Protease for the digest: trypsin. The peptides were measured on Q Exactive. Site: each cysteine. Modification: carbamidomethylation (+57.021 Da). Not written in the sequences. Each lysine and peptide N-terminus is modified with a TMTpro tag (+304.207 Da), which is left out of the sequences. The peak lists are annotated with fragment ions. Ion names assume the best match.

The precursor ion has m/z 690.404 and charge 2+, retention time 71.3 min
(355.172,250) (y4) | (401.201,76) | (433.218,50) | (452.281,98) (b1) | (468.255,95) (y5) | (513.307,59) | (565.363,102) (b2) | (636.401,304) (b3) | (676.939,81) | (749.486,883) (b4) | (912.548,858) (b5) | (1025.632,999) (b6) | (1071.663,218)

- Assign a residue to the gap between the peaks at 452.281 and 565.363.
  Difference 113.082, in line with leucine or isoleucine (L/I) (residue mass 113.084).

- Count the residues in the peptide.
  10 residues.

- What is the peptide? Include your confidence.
  FLALYLHGAA [firm]

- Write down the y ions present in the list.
  y4 and y5.

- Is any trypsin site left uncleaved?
  None present.

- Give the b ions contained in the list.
  b1, b2, b3, b4, b5 and b6.

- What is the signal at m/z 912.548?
  m/z 912.548, ion b5, the first 5 residues (FLALY), charge 1+.